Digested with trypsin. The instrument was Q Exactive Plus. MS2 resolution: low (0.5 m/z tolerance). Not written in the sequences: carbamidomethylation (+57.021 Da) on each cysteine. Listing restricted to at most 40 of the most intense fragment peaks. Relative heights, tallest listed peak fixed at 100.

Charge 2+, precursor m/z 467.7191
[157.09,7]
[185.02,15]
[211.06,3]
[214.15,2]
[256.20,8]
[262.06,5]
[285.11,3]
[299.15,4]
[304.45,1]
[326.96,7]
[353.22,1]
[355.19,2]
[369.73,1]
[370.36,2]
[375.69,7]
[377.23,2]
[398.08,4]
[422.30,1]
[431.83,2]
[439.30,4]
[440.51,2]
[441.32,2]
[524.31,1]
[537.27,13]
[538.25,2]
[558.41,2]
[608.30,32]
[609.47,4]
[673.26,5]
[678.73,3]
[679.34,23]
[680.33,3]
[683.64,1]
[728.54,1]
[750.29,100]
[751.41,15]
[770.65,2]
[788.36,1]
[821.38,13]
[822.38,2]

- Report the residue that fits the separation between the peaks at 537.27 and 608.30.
  The peaks are 71.03 apart, matching alanine (A) with residue mass 71.04.

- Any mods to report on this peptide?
  None.

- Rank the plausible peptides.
  IAAAACDDK [99%]

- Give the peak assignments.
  {"750.29": "y7", "608.30": "y5", "679.34": "y6", "751.41": "y7 13C", "185.02": "b2", "821.38": "y8", "537.27": "y4", "256.20": "b3", "375.69": "y7++", "157.09": "a2", "262.06": "y2", "673.26": "b7", "609.47": "y5 13C", "398.08": "b5", "299.15": "a4", "680.33": "y6 13C", "822.38": "y8 13C", "538.25": "y4 13C"}

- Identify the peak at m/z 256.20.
  The peak at m/z 256.20 belongs to b3, i.e. the first 3 residues (IAA), charge 1+.

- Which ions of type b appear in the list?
  b2, b3, b5 and b7.

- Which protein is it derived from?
  Ribosomal silencing factor RsfS (rsfS, P54457), residues 9 to 17.